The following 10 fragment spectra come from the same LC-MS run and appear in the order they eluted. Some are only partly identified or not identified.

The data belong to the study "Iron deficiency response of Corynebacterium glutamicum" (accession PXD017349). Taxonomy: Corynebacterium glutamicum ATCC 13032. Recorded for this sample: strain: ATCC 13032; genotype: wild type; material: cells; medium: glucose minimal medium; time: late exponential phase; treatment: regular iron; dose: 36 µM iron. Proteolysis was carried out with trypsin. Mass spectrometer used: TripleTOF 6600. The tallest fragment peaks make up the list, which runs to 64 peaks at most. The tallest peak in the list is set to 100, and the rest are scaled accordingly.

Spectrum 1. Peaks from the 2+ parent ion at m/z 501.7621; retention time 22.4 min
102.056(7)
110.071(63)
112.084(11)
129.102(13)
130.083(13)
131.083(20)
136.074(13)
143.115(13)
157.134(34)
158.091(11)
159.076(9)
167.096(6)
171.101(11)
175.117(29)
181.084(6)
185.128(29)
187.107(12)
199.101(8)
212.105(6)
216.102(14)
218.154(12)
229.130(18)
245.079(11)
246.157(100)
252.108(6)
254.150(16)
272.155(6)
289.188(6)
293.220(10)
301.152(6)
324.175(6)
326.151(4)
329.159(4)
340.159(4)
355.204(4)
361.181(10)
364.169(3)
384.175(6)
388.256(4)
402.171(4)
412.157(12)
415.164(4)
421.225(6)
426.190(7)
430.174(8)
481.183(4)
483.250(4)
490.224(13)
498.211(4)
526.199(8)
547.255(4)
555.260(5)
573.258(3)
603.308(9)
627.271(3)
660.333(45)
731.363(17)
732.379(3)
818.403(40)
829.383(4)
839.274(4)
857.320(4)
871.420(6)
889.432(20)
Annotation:
y1 175.117
y2 246.157
y3 361.181
y4 490.224
y5 603.308
y6 660.333
y7 731.363
y8 818.403
y9 889.432
b2 185.128
b3 272.155
y1-NH3 158.091
y2-NH3 229.130
y9-H2O 871.420
b3-H2O 254.150
a2 157.134
int(AS-CO) 131.083
int(AS) 159.076
imm(E) 102.056
Leading candidate: LASAGLEDAR
Confidence: 99%
Chemical formula: C41H71N13O16 | Cleavages seen: 9 of 9 | Residues the ladder does not order: none

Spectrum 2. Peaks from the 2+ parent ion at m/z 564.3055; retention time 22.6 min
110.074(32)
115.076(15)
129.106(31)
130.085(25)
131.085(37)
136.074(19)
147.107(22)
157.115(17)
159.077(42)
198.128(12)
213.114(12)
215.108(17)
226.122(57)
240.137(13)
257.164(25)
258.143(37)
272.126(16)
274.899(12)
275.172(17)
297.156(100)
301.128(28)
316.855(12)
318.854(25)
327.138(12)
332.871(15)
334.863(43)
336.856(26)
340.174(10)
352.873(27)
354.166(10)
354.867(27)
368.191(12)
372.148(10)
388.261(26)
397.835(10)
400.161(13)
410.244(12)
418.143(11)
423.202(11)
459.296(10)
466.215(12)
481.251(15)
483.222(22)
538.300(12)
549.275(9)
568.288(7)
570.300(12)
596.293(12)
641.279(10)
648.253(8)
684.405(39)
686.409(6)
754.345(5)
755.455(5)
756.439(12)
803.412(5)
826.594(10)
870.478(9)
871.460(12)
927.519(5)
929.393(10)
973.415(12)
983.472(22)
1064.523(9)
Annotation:
y2 275.172
y3 388.261
y4 459.296
y6 684.405
y7 755.455
y8 870.478
b2 159.077
b3 258.143
y1-NH3 130.085
y2-H2O 257.164
b3-H2O 240.137
a2 131.085
Leading candidate: TGVDAPQAIQK
Confidence: 99%
Chemical formula: C48H82N14O17 | Cleavages seen: 7 of 10 | Residues the ladder does not order: T1-G2, P6-Q7, Q10-K11

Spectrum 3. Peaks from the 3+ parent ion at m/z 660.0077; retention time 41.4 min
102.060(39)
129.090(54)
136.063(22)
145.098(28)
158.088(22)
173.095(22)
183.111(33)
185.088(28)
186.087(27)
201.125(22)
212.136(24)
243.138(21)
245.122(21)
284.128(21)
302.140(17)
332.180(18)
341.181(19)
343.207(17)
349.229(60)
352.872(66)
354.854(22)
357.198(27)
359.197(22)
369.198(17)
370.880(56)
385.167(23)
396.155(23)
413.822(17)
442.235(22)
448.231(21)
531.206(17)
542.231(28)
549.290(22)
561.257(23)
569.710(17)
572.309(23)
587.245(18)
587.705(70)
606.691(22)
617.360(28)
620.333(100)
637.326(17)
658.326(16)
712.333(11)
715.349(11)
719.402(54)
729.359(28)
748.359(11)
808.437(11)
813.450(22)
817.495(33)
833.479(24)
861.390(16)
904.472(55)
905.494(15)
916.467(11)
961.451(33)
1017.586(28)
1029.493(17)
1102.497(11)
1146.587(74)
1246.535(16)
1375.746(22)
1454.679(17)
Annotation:
y5 549.290
y6 620.333
y7 719.402
y9 904.472
y10 1017.586
y13 1375.746
b2 173.095
b3 302.140
b9 961.451
b14++ 715.349
y2-NH3 245.122
b3-H2O 284.128
a2 145.098
Leading candidate: ATEVSDTKEIANVATVSSR
Confidence: 90%
Chemical formula: C81H140N24O33 | Cleavages seen: 8 of 18 | Residues the ladder does not order: A1-T2, V4-D6, T7-E9, A11-N12, T15-R19

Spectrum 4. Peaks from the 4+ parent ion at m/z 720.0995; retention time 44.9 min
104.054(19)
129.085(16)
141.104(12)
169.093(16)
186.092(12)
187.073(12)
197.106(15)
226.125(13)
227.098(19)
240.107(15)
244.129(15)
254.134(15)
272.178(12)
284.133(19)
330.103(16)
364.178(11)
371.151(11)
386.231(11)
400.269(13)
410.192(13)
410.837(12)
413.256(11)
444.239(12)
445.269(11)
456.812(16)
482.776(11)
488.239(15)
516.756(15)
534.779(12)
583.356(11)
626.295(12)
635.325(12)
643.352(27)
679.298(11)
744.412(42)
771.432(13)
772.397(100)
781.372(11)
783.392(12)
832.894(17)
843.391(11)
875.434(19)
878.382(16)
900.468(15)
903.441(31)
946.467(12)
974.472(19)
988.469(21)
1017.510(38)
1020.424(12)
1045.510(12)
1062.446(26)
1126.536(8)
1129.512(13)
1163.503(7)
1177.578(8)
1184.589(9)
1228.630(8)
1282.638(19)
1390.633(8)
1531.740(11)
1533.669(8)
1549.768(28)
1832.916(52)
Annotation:
y7 771.432
y8 900.468
y13+++ 488.239
y14 1549.768
y15++ 832.894
b6 643.352
b7 772.397
b8 903.441
b9 974.472
b10 1045.510
y12-NH3 1282.638
y14-H2O 1531.740
b2-NH3 197.106
a8 875.434
a10 1017.510
imm(M) 104.054
Leading candidate: GRITTNEMAAPADSYGARDEVVEATPR
Confidence: 90%
Chemical formula: C119H193N37O44S | Cleavages seen: 10 of 26 | Residues the ladder does not order: G1-N6, P11-A12, Y15-D19, V21-R27

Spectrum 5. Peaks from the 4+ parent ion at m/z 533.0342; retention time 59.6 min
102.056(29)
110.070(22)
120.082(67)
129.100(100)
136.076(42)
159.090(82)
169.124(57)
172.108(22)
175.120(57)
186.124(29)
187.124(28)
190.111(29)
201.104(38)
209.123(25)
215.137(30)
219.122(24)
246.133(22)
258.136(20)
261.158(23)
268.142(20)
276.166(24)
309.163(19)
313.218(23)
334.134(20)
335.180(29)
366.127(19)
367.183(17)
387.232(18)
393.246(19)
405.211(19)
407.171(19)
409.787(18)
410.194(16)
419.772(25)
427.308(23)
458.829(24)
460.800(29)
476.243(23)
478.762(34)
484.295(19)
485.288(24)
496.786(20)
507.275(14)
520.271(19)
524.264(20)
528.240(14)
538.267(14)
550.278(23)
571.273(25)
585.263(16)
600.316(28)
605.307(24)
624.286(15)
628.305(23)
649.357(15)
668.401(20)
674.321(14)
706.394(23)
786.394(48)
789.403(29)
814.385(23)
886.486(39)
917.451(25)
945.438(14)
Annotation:
y1 175.120
y2 276.166
y3 405.211
y4 476.243
y8 886.486
b6 628.305
b7 814.385
b8 945.438
y12-H2O++ 649.357
a7 786.394
imm(E) 102.056
imm(W) 159.090
Leading candidate: RPGTESWMIGKPVTLAETR
Confidence: 90%
Chemical formula: C93H153N27O28S | Cleavages seen: 8 of 18 | Residues the ladder does not order: R1-S6, I9-K11, P12-L15

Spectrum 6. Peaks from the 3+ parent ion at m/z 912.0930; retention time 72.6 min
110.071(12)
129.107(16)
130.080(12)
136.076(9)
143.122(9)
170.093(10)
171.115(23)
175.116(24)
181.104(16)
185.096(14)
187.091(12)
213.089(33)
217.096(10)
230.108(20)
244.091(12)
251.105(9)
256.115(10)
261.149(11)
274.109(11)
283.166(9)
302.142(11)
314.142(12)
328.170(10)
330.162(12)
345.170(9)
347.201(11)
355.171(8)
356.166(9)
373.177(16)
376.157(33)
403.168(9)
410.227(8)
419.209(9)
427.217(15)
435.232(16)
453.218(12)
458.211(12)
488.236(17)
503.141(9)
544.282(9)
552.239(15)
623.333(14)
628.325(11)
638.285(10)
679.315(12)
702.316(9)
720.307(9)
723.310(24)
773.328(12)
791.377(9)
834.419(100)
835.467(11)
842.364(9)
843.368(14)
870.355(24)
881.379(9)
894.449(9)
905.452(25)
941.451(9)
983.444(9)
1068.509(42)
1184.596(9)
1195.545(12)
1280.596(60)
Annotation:
y1 175.116
y3 347.201
y8 834.419
y9 905.452
y10 1068.509
y12 1280.596
b2 171.115
b4 373.177
imm(H) 110.071
imm(Y) 136.076
Leading candidate: VASDVPANHMGDFLPDYAPTMSAATR
Confidence: 90%
Chemical formula: C118H180N32O39S2 | Cleavages seen: 8 of 25 | Residues the ladder does not order: V1-A2, S3-D4, V5-L14, P15-D16, P19-A23, A24-T25

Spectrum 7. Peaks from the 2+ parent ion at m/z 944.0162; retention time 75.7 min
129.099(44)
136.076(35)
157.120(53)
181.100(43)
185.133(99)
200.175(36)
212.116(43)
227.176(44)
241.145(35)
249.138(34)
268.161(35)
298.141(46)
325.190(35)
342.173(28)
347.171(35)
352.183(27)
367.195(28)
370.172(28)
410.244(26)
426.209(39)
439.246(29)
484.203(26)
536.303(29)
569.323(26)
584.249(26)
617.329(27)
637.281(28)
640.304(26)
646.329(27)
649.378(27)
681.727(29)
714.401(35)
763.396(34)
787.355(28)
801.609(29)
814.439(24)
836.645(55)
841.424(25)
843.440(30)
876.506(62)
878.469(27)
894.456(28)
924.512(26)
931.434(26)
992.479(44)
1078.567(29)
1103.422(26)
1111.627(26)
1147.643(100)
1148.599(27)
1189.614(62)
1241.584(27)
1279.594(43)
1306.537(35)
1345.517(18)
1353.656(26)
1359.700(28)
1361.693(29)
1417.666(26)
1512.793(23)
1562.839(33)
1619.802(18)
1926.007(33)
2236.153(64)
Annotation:
y5 649.378
y6 763.396
y7 876.506
y12 1359.700
b2 227.176
y16-H2O++ 878.469
imm(Y) 136.076
Leading candidate: LIVTTPDGVDINPLYTR
Confidence: 90%
Chemical formula: C85H139N21O27 | Cleavages seen: 5 of 16 | Residues the ladder does not order: V3-T5, P6-D10, P13-R17

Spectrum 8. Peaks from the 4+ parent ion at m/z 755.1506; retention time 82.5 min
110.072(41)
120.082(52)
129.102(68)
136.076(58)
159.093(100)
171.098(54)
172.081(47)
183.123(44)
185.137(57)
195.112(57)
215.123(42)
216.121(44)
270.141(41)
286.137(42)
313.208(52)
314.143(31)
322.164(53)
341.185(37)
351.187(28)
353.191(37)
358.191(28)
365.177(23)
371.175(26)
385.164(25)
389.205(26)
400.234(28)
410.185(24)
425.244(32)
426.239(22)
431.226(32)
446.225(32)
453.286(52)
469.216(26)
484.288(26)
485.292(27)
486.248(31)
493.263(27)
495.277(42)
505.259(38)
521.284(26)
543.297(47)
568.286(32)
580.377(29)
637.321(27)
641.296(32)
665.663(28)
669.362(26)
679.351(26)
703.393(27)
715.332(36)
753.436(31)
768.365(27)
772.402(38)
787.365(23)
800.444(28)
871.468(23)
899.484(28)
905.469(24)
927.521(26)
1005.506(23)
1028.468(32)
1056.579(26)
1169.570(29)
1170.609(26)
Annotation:
y6++ 400.234
y7 927.521
y11-NH3++ 669.362
imm(W) 159.093
Leading candidate: NGAQIIVVPTSWQDGPGKLEQWEVLPR
Confidence: 60%

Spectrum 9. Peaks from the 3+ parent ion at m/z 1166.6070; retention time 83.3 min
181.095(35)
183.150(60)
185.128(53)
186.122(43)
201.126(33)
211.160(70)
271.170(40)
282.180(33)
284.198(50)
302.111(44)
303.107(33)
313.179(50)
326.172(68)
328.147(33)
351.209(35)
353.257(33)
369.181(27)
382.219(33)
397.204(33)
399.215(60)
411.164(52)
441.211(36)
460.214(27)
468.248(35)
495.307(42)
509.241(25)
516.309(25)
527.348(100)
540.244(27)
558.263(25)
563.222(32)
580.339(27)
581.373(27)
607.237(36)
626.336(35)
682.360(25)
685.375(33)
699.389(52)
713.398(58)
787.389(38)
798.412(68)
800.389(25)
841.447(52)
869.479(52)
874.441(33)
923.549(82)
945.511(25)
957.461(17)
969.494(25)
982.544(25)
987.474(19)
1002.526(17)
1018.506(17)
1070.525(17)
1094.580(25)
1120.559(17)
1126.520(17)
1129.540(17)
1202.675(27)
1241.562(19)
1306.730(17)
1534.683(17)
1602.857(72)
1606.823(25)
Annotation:
y5 527.348
y9 923.549
b2 185.128
b3 284.198
y6-NH3 581.373
Leading candidate: IAVGATIKDLQDEGMIPTEYDGGSLPLDAPIAVK
Confidence: 60%

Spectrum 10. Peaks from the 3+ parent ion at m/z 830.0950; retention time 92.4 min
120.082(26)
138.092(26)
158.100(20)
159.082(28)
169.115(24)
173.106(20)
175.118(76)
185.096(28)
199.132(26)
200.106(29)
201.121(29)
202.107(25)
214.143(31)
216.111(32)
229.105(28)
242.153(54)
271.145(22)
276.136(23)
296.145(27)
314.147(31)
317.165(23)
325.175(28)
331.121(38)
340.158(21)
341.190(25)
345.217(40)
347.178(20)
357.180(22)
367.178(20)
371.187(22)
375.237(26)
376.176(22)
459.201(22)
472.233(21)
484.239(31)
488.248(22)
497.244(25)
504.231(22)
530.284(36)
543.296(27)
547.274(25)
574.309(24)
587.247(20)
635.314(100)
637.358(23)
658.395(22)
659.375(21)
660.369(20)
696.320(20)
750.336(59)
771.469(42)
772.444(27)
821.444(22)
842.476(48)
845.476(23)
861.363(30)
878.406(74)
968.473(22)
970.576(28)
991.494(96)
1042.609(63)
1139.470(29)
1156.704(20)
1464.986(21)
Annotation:
y1 175.118
y3 375.237
y5 635.314
y6 750.336
y7 878.406
y8 991.494
b3 242.153
b6 574.309
y7-NH3 861.363
b10-H2O 968.473
int(IQD) 357.180
imm(F) 120.082
Leading candidate: AGIFQGVDPTAVNNLIQDMETVR
Confidence: 90%
Chemical formula: C107H174N30O36S | Cleavages seen: 8 of 22 | Residues the ladder does not order: A1-I3, F4-G6, V7-L15, M19-E20, T21-V22